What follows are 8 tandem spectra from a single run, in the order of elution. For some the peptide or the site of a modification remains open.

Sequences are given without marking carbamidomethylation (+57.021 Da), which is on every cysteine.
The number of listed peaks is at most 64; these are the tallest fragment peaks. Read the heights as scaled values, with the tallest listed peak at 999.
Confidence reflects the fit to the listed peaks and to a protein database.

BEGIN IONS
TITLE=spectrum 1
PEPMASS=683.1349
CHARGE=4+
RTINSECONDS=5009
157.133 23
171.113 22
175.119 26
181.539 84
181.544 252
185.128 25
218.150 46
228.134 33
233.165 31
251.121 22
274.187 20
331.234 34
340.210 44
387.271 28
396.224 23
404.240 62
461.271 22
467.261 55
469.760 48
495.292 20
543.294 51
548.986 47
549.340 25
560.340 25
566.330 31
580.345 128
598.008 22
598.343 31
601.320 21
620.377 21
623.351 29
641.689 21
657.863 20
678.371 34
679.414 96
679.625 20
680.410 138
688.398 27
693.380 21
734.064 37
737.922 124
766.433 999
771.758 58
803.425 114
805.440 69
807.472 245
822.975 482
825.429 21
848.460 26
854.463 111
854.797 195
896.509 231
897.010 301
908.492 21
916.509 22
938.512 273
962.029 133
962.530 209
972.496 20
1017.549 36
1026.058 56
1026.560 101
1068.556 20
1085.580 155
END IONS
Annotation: 157.13 -> a2 | 171.11 -> internal-IG | 185.13 -> b2 | 218.15 -> y2 | 228.13 -> internal-VQ | 331.23 -> y3 | 396.22 -> internal-GPQL | 467.26 -> b5 | 548.99 -> y16^3+ | 549.34 -> y5 | 566.33 -> internal-PQLVQ | 580.35 -> b6 | 598.01 -> y17^3+ | 598.34 -> y17^3+ M+1 | 620.38 -> y6 | 641.69 -> y18^3+ | 679.41 -> b7 | 680.41 -> y13^2+ | 737.92 -> y14^2+ | 766.43 -> y15^2+ | 807.47 -> b8 | 822.98 -> y16^2+ | 896.51 -> y17^2+ | 897.01 -> y17^2+ M+1 | 938.51 -> b9 | 962.03 -> y18^2+ | 962.53 -> y18^2+ M+1 | 1017.55 -> y19-NH3^2+ | 1026.06 -> y19^2+ | 1026.56 -> y19^2+ M+1 | 1068.56 -> b10-NH3 | 1085.58 -> b10
Candidate sequences:
1. LAGPQLVQMFIGDGAKLVRDAFALAK 0.99
Order not shown by the fragments: L1-A2, G3-Q5, G14-D20, F22-A23, A25-K26

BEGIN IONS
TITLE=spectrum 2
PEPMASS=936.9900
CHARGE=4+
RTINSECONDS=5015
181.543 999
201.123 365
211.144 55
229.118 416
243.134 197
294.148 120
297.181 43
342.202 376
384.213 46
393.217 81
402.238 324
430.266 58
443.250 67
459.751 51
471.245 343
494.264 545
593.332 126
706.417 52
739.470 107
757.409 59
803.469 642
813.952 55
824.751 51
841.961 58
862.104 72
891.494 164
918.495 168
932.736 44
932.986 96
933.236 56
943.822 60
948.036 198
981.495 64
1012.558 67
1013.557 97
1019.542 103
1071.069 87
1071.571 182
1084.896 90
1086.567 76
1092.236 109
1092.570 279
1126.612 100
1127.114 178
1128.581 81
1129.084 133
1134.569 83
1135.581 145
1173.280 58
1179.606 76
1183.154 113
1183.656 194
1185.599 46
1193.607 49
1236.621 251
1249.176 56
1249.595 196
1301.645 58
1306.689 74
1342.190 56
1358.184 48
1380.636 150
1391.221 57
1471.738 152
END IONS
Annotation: 201.12 -> a2 | 211.14 -> internal-PL | 229.12 -> b2 | 243.13 -> internal-LE | 294.15 -> y2 | 342.20 -> b3 | 393.22 -> y3 | 402.24 -> y7^2+ | 430.27 -> y4-CH4SO | 443.25 -> a4 | 459.75 -> y8^2+ | 471.25 -> b4 | 494.26 -> y4 | 593.33 -> y5 | 706.42 -> y6 | 739.47 -> y7-CH4SO | 803.47 -> y7 | 918.50 -> y8 | 932.74 -> prec-NH3^4+ | 932.99 -> prec-NH3^4+ M+1 | 933.24 -> prec-NH3^4+ M+2 | 981.50 -> b27^3+ | 1019.54 -> y9 | 1092.24 -> y30^3+ | 1092.57 -> y30^3+ M+1 | 1126.61 -> b21^2+ | 1127.11 -> b21^2+ M+1 | 1134.57 -> y10 | 1179.61 -> b11-H2O | 1183.15 -> b22^2+ | 1183.66 -> b22^2+ M+1 | 1185.60 -> y11-CH4SO | 1249.60 -> y11 | 1380.64 -> y12 | 1471.74 -> b27^2+
Candidate sequences:
1. DLLEPGCSVLLNHKVHAVIGVLMDDTDPLVTVM[+15.9949]K 0.90
Order not shown by the fragments: D1-L2, P5-V21, M33-K34

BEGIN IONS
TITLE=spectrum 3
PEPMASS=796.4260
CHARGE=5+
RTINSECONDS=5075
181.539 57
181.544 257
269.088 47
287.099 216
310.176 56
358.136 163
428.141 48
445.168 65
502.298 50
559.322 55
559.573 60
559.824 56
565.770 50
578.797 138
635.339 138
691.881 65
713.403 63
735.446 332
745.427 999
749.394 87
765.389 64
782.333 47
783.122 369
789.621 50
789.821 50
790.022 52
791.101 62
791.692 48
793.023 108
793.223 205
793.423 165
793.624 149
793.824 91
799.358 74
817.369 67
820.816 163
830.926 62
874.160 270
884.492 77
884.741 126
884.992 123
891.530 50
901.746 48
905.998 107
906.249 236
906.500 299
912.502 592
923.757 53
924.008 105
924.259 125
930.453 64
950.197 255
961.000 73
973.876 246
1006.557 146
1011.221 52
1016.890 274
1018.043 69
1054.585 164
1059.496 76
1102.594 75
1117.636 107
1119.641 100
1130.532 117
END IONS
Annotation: 269.09 -> b3-H2O | 287.10 -> b3 | 310.18 -> y2 | 358.14 -> b4 | 428.14 -> b5-NH3 | 445.17 -> b5 | 735.45 -> y12^2+ | 745.43 -> y19^3+ | 783.12 -> y20^3+ | 793.02 -> prec-NH3^5+ | 793.22 -> prec-NH3^5+ M+1 | 793.42 -> prec-NH3^5+ M+2 | 793.62 -> prec-NH3^5+ M+3 | 799.36 -> b9-H2O | 817.37 -> b9 | 820.82 -> y21^3+ | 874.16 -> y22^3+ | 912.50 -> y23^3+ | 930.45 -> b10 | 950.20 -> y24^3+ | 973.88 -> y25^3+ | 1016.89 -> y26^3+ | 1054.59 -> y27^3+ | 1059.50 -> b11 | 1117.64 -> y19^2+ | 1130.53 -> b12
Candidate sequences:
1. DGNASGTTLLEALDCILPPTRPTDKPLRLPLQDVYK 0.90
Order not shown by the fragments: D1-N3, G6-L9, P18-D24, K25-V34, Y35-K36

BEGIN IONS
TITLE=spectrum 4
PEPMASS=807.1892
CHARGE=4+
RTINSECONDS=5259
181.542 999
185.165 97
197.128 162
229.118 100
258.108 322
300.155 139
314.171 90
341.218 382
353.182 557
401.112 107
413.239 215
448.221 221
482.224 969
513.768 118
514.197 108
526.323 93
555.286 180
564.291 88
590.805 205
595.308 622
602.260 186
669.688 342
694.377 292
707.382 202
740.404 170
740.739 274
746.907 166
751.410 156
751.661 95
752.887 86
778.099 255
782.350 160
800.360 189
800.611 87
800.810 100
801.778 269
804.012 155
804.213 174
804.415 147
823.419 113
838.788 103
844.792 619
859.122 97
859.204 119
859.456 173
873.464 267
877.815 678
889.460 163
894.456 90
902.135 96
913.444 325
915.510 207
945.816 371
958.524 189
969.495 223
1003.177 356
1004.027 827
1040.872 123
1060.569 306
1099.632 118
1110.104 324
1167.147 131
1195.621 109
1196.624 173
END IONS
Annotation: 197.13 -> a2 | 229.12 -> internal-VE | 258.11 -> internal-QE | 300.16 -> internal-VEA | 314.17 -> internal-EAI | 341.22 -> y3 | 353.18 -> b3 | 413.24 -> internal-LVEA | 482.22 -> b4 | 595.31 -> b5 | 669.69 -> y17^3+ | 694.38 -> b6 | 707.38 -> y18^3+ | 740.40 -> y19^3+ | 740.74 -> y19^3+ M+1 | 778.10 -> y20^3+ | 801.78 -> y21^3+ | 823.42 -> b7 | 844.79 -> y22^3+ | 877.82 -> y23^3+ | 894.46 -> b8 | 915.51 -> y24^3+ | 958.52 -> y25^3+ | 1004.03 -> y17^2+ | 1060.57 -> y18^2+ | 1110.10 -> y19^2+
Candidate sequences:
1. [-17.0265]-QIQELVEAIVLPMNHKEKFENLGIQPPK 0.90
Order not shown by the fragments: Q1-Q3, P12-Q25, P26-K28
Further peaks fit a co-eluting peptide: QCELAPTLLTAM[+15.9949]EGKPQPQQDSLMHLLIPTLFHMK [z=5] - 602.26 -> b5 | 800.36 -> b7 | 873.46 -> y7 | 913.44 -> b8 | 1099.63 -> y9

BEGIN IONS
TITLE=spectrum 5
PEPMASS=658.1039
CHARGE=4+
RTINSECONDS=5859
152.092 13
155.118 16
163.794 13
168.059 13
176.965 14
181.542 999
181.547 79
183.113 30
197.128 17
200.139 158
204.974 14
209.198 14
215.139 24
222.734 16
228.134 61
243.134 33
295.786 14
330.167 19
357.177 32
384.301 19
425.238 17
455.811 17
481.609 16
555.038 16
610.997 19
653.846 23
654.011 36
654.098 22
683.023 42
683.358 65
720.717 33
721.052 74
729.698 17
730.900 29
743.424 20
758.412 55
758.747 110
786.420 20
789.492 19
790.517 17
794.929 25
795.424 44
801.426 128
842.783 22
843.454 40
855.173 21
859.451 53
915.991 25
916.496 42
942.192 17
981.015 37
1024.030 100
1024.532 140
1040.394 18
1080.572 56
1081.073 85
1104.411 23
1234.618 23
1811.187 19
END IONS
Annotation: 200.14 -> a2 | 228.13 -> b2 | 330.17 -> internal-LSE | 357.18 -> b3 | 611.00 -> y15^3+ | 653.85 -> prec-NH3^4+ | 654.01 -> y16^3+ | 654.10 -> prec-NH3^4+ M+1 | 683.02 -> y17^3+ | 683.36 -> y17^3+ M+1 | 720.72 -> y18^3+ | 721.05 -> y18^3+ M+1 | 730.90 -> y12^2+ | 758.41 -> y19^3+ | 758.75 -> y19^3+ M+1 | 786.42 -> y13-NH3^2+ | 794.93 -> y13^2+ | 795.42 -> y13^2+ M+1 | 801.43 -> y20^3+ | 859.45 -> y14^2+ | 915.99 -> y15^2+ | 916.50 -> y15^2+ M+1 | 1024.03 -> y17^2+ | 1024.53 -> y17^2+ M+1 | 1080.57 -> y18^2+ | 1081.07 -> y18^2+ M+1 | 1234.62 -> y10
Candidate sequences:
1. NLELLSEIEQLIKDTEELRSEK 0.90
Order not shown by the fragments: N1-L2, K13-K22

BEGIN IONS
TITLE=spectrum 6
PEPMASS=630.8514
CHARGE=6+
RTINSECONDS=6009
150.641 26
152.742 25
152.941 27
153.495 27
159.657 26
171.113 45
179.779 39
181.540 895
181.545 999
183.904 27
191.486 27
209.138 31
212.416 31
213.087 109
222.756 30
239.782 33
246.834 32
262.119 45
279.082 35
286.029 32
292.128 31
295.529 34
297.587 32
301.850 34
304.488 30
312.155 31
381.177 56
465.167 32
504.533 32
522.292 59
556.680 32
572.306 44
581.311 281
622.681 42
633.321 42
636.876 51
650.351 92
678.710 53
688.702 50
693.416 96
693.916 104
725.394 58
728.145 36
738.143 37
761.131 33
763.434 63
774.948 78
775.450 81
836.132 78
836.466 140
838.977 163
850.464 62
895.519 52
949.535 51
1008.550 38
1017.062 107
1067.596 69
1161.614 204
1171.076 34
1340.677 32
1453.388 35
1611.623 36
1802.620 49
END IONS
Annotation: 171.11 -> b2 | 312.16 -> internal-PDV | 522.29 -> y4 | 572.31 -> y10-H2O^2+ | 581.31 -> y10^2+ | 633.32 -> y5-NH3 | 636.88 -> b12^2+ | 650.35 -> y5 | 693.42 -> b13^2+ | 693.92 -> b13^2+ M+1 | 763.43 -> y6 | 774.95 -> b14^2+ | 775.45 -> b14^2+ M+1 | 836.13 -> b22^3+ | 836.47 -> b22^3+ M+1 | 838.98 -> b15^2+ | 850.46 -> y7 | 895.52 -> b16^2+ | 949.54 -> y8 | 1008.55 -> b18-NH3^2+ | 1017.06 -> b18^2+ | 1161.61 -> y10
Candidate sequences:
1. VATGKLPINHQIIYQLQDVFNLLPDVSLQEFVK 0.90
Order not shown by the fragments: V1-A2, T3-I12, Q17-D18, V19-L22, P24-D25, E30-K33

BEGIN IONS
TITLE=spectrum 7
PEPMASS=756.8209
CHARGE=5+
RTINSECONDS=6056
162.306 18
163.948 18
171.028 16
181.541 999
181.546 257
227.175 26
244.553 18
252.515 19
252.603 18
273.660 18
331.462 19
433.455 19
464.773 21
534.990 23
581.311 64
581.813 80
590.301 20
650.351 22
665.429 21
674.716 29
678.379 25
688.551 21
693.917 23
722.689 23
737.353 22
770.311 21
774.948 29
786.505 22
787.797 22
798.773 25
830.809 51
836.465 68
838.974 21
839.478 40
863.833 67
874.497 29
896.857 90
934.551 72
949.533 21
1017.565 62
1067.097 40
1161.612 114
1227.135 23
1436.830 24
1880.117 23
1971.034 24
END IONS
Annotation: 581.31 -> y10^2+ | 581.81 -> y10^2+ M+1 | 650.35 -> y5 | 678.38 -> b18^3+ | 774.95 -> b14^2+ | 838.97 -> b15^2+ | 839.48 -> b15^2+ M+1 | 949.53 -> y8 | 1161.61 -> y10
Candidate sequences:
1. VATGKLPINHQIIYQLQDVFNLLPDVSLQEFVK 0.60

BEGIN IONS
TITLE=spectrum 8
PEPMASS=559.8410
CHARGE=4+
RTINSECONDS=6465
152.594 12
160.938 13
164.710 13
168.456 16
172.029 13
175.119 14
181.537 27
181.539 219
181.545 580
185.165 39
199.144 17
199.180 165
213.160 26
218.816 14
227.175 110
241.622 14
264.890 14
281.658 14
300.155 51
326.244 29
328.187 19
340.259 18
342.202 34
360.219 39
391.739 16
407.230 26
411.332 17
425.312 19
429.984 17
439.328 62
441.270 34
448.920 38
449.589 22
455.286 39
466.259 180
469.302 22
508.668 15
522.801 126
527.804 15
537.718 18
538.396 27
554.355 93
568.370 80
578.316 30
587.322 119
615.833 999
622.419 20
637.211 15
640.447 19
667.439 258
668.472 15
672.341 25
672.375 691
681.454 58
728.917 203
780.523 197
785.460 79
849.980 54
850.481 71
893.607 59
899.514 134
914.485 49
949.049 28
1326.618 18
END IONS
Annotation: 175.12 -> y1 | 185.17 -> internal-IV-CO | 199.14 -> internal-VV | 199.18 -> a2 | 213.16 -> internal-IV | 227.18 -> b2 | 300.16 -> internal-LGE | 326.24 -> internal-LIV | 328.19 -> internal-VVE | 340.26 -> b3 | 342.20 -> internal-VEL | 360.22 -> y5^2+ | 411.33 -> a4 | 425.31 -> internal-LIVV | 439.33 -> b4 | 441.27 -> internal-IVVE | 455.29 -> internal-VELL | 466.26 -> y7^2+ | 469.30 -> internal-ELLL | 522.80 -> y8^2+ | 538.40 -> b5 | 578.32 -> y9-H2O^2+ | 587.32 -> y9^2+ | 615.83 -> y10^2+ | 667.44 -> b6 | 672.38 -> y11^2+ | 728.92 -> y12^2+ | 780.52 -> b7 | 785.46 -> y13^2+ | 849.98 -> y14^2+ | 850.48 -> y14^2+ M+1 | 893.61 -> b8 | 899.51 -> y15^2+ | 914.49 -> y7-NH3 | 949.05 -> y16^2+
Candidate sequences:
1. LLIVVELLLGEIPDRLQFR 0.99
Order not shown by the fragments: P13-D14, R15-F18

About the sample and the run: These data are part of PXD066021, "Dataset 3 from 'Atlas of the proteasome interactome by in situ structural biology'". The sample was obtained from Homo sapiens. Sample details: strain: HCT116; material: cells; genotype: RPN11 biotin-TEV tagged knock-in; treatment: in situ SDA UV crosslinking. Protease: trypsin. These spectra were measured on Orbitrap Eclipse.